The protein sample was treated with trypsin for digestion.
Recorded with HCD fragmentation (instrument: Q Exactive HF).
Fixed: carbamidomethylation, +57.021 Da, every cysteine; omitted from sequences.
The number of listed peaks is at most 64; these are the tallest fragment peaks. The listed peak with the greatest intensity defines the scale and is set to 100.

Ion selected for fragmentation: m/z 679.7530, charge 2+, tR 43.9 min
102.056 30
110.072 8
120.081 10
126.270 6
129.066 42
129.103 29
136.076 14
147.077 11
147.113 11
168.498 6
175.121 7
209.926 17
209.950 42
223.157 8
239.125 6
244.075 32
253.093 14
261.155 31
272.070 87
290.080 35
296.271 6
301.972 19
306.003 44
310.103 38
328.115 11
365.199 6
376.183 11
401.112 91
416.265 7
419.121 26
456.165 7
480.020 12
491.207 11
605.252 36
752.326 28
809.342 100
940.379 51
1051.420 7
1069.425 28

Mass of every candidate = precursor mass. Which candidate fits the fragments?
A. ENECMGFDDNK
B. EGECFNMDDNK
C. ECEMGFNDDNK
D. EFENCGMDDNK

C
b and y ions matched in the spectrum: 4 for A, 4 for B, 11 for C and 4 for D.

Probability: 0.99
Annotated peaks:
147.113 → y1 +K
261.155 → y2 +N
376.183 → y3 +D
491.207 → y4 +D
605.252 → y5 +N
752.326 → y6 +F
809.342 → y7 +G
940.379 → y8 +M
1069.425 → y9 +E
290.080 → b2 +EC
419.121 → b3 +E
129.103 → y1-H2O
1051.420 → y9-H2O
272.070 → b2-H2O
401.112 → b3-H2O
102.056 → a1
120.081 → F immonium